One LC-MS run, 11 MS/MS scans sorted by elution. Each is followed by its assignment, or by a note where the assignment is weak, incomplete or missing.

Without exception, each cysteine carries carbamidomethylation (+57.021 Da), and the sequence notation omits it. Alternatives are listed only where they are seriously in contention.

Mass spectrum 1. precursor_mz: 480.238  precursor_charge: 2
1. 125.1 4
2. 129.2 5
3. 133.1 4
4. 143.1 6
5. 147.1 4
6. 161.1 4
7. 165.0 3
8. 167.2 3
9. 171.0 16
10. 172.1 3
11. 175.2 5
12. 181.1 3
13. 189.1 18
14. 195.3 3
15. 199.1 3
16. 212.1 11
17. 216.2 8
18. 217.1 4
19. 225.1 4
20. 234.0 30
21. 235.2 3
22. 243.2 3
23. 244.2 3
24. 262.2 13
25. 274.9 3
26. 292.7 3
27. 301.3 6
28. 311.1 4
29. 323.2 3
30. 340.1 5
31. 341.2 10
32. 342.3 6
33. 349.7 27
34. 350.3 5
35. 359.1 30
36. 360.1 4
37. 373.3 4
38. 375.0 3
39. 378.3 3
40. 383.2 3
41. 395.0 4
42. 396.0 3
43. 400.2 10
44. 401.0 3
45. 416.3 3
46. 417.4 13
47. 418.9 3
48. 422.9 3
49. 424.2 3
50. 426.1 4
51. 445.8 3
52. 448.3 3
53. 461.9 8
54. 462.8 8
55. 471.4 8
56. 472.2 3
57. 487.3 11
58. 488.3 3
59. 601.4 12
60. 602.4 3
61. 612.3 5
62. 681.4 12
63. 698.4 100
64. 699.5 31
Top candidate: unknown

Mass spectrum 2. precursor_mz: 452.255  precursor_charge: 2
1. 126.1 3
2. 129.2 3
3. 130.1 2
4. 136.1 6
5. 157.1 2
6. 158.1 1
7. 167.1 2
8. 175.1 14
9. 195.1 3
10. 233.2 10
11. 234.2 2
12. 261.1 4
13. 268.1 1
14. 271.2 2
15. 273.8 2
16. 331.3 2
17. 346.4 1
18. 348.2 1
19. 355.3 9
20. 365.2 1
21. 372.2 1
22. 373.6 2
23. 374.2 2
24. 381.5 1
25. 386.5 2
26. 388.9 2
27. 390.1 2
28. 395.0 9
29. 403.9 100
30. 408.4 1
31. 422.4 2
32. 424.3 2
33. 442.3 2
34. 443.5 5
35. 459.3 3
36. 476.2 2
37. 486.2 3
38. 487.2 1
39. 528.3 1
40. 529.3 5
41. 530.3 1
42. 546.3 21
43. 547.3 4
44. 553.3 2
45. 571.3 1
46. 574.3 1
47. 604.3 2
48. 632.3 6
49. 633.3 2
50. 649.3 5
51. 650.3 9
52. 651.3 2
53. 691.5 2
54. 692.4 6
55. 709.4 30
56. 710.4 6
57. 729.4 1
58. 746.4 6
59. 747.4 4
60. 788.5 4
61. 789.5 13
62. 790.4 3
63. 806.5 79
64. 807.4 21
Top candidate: none found

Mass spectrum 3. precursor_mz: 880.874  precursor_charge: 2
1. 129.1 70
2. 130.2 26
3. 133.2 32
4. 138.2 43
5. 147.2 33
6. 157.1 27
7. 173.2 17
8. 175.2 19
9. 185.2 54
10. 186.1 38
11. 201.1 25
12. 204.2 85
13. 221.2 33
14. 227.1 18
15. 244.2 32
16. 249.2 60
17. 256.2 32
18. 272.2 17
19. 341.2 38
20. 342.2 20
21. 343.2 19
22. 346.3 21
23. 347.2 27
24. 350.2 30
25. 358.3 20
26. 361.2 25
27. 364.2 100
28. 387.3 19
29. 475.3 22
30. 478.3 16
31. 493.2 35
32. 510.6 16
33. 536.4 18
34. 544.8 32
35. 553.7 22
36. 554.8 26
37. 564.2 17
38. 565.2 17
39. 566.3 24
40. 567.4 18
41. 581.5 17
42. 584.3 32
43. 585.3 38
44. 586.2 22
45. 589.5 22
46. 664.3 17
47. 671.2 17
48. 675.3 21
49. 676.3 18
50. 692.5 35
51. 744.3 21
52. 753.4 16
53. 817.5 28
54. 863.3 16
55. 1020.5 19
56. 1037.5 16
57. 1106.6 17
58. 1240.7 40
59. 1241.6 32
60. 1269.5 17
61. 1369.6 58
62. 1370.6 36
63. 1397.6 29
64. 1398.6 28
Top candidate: [Gln->pyro-Glu]-QHTGERPFTCAECGK (near certain, 99%)
Peak assignments: 129.1: y1-H2O, 147.2: y1, 204.2: y2, 221.2: a2, 249.2: b2, 346.3: y3-H2O, 347.2: y3-NH3, 350.2: b3, 364.2: y3, 475.3: y4-H2O, 493.2: y4, 536.4: b5, 564.2: y5, 664.3: a6, 675.3: b6-NH3, 692.5: b6, 1020.5: b9-NH3, 1037.5: b9, 1397.6: b12, 1398.6: b12 13C

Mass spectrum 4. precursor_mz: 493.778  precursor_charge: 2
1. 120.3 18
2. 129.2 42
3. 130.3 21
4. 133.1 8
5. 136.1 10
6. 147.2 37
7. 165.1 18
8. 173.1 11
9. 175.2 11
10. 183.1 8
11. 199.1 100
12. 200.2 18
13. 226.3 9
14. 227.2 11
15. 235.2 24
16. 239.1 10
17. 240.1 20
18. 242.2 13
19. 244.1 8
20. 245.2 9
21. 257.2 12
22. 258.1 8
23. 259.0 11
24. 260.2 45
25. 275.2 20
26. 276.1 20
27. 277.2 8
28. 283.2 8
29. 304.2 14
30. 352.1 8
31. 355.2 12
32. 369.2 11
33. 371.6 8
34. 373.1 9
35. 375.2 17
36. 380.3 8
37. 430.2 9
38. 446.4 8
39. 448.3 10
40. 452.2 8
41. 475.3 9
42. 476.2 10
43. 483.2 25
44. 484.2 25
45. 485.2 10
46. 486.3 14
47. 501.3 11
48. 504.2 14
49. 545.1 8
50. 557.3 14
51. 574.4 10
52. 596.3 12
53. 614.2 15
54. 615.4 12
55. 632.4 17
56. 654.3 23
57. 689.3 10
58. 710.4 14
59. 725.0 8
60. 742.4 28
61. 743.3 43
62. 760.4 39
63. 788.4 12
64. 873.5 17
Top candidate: LIQQEDIK (near certain, 99%)
Peak assignments: 129.2: y1-H2O, 147.2: y1, 199.1: a2, 227.2: b2, 242.2: y2-H2O, 260.2: y2, 355.2: b3, 375.2: y3, 486.3: y4-H2O, 504.2: y4, 632.4: y5, 710.4: b6-NH3, 742.4: y6-H2O, 743.3: y6-NH3, 760.4: y6, 873.5: y7

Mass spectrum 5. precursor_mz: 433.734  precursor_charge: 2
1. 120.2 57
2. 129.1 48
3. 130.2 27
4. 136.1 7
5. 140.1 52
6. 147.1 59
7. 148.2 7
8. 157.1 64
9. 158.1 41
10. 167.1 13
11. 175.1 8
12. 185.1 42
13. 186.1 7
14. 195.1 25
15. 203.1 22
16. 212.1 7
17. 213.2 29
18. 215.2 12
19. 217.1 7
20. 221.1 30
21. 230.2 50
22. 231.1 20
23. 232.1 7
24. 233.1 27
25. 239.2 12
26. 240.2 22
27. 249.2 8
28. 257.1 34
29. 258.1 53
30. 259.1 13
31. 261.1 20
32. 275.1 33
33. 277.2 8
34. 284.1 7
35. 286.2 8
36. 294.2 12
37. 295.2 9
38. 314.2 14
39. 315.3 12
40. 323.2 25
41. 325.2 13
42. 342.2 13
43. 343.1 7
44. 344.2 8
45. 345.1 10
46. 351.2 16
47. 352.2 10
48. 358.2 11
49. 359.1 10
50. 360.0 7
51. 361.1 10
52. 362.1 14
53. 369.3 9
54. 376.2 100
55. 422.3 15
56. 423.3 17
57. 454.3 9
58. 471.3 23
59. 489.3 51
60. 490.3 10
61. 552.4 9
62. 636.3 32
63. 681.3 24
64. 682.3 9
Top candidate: ETFLTQK (near certain, 98%)
Peak assignments: 120.2: imm(F), 129.1: y1-H2O, 147.1: y1, 203.1: a2, 231.1: b2, 257.1: y2-H2O, 275.1: y2, 358.2: y3-H2O, 369.3: y6(2+), 376.2: y3, 489.3: y4, 490.3: y4 13C, 636.3: y5

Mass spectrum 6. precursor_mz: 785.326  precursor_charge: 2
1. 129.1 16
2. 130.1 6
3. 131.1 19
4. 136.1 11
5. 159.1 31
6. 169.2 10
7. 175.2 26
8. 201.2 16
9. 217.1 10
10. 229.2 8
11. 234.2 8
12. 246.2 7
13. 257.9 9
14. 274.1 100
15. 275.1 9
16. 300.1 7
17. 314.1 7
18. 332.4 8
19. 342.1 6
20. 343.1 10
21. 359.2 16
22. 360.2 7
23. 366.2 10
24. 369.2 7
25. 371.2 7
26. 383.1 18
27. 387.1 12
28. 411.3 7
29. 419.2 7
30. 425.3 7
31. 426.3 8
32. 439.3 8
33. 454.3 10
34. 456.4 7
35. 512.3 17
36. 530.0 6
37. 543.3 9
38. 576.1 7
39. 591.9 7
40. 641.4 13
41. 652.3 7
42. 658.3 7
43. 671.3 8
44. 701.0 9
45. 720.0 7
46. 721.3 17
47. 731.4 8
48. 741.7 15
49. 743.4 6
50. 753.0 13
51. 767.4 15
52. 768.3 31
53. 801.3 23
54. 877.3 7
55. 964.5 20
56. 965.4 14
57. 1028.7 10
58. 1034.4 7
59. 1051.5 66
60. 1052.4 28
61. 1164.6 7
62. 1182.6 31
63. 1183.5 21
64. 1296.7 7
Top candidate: unidentified

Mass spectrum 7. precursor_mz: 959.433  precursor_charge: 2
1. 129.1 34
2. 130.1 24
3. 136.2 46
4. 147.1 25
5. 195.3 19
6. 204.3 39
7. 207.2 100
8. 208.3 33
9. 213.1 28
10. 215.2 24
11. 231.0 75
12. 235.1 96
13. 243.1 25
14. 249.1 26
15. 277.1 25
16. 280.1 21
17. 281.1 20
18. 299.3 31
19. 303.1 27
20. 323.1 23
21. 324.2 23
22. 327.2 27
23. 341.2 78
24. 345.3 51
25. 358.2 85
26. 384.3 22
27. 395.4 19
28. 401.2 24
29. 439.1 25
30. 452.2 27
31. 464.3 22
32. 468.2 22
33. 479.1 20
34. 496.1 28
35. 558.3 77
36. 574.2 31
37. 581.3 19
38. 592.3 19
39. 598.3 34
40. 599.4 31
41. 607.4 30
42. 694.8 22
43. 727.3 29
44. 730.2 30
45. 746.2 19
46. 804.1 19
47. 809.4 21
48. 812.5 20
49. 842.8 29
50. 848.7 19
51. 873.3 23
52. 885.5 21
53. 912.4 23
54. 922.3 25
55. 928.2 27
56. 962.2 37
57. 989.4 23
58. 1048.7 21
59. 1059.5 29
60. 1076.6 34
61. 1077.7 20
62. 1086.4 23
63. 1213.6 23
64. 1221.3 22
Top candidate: no confident match

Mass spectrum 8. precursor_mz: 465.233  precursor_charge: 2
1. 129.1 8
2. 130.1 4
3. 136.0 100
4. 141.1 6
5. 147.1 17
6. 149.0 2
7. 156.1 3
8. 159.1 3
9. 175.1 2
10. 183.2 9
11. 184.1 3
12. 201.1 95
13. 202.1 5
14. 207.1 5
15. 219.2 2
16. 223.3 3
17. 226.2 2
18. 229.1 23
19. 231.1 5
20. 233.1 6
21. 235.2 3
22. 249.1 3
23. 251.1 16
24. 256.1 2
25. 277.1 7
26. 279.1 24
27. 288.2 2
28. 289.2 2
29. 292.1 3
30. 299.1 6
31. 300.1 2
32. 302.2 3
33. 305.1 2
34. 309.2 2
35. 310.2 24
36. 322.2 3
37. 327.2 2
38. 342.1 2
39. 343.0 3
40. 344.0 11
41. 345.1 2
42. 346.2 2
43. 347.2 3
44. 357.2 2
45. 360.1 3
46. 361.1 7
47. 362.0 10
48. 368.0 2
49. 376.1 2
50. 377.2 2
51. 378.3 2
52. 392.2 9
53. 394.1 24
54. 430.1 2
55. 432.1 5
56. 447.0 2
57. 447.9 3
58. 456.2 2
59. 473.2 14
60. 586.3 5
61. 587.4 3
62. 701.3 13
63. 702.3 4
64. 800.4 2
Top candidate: DLDIYYK (likely, 80%)
Peak assignments: 129.1: y1-H2O, 136.0: imm(Y), 147.1: y1, 201.1: a2, 229.1: b2, 292.1: y2-H2O, 310.2: y2, 344.0: b3, 473.2: y3, 586.3: y4, 701.3: y5, 702.3: y5 13C

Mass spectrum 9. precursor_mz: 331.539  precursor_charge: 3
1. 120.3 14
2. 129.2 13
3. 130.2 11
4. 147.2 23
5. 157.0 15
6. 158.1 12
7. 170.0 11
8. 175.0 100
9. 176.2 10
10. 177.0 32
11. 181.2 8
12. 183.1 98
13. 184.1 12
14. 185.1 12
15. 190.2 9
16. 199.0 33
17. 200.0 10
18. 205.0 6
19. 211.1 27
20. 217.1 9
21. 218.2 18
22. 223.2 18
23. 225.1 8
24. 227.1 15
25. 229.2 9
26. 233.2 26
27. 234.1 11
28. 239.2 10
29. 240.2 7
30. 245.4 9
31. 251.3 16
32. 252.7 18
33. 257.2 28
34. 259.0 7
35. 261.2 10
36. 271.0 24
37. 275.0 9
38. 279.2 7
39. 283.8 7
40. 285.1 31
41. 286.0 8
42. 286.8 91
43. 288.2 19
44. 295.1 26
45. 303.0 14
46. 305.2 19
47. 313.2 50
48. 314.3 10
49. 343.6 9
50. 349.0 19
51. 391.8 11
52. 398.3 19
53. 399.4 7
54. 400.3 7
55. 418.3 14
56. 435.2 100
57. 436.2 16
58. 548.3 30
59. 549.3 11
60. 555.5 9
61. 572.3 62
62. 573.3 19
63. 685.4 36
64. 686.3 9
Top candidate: PLPLHFLR (very likely, 90%)
Peak assignments: 157.0: y1-H2O, 175.0: y1, 183.1: a2, 211.1: b2 or b4(2+), 218.2: y3(2+), 286.8: y4(2+), 288.2: y2, 391.8: y6(2+), 435.2: y3, 436.2: y3 13C, 572.3: y4, 573.3: y4 13C, 685.4: y5, 686.3: y5 13C

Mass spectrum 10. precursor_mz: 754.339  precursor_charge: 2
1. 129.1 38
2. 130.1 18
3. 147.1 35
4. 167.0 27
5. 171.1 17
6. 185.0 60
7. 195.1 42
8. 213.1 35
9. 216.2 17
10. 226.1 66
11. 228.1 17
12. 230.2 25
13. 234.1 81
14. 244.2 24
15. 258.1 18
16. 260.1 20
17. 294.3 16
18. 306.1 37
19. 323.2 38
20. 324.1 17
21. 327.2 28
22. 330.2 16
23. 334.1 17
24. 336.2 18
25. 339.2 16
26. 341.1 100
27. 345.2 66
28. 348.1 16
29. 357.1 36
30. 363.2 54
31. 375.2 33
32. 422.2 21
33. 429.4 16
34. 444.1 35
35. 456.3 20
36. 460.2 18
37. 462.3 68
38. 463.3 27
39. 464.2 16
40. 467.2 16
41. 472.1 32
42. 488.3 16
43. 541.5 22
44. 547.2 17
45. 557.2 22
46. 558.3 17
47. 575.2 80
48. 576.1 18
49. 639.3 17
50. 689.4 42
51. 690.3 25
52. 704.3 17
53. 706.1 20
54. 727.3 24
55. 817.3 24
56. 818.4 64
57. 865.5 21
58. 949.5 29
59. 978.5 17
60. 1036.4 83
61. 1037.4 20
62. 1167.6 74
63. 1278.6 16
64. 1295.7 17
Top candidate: unknown

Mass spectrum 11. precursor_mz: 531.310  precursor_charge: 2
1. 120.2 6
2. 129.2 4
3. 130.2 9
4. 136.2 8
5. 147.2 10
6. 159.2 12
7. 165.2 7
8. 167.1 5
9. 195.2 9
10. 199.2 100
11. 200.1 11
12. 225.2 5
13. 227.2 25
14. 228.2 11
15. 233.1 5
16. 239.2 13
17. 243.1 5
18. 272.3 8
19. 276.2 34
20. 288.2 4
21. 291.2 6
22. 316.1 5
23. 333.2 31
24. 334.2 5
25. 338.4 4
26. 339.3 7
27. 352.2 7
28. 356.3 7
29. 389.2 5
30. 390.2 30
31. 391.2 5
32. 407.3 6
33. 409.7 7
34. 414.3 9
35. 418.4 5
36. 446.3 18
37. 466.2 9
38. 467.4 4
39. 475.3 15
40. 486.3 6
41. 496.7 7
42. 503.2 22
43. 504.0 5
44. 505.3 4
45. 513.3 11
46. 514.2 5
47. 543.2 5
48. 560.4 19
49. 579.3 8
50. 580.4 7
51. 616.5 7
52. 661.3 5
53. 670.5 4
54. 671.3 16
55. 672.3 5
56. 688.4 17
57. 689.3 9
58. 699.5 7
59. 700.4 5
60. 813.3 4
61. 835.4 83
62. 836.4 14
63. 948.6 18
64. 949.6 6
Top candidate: LLFQNLWK (very likely, 90%)
Peak assignments: 120.2: imm(F), 129.2: y1-H2O, 147.2: y1, 159.2: imm(W), 199.2: a2, 227.2: b2, 316.1: y2-NH3, 333.2: y2, 356.3: b3-H2O, 418.4: y6(2+), 446.3: y3, 475.3: y7(2+), 560.4: y4, 616.5: b5, 671.3: y5-NH3, 672.3: y5-NH3 13C, 688.4: y5, 689.3: y5 13C, 835.4: y6, 836.4: y6 13C, 948.6: y7, 949.6: y7 13C

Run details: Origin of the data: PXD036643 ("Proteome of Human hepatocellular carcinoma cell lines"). Species of origin: Homo sapiens. Sample conditions: run type: fraction series; strain: HCCLM3; material: cultured cells; health: hepatocellular carcinoma; medium: DMEM with 10% fetal bovine serum; extract: whole-cell lysate tryptic peptides, high-pH reversed-phase fractionated; fraction: 2. Enzymatic digestion was performed using trypsin. MS instrument: Q Exactive HF | fragmentation: HCD. The fragment scans are low resolution (about ±0.5 m/z).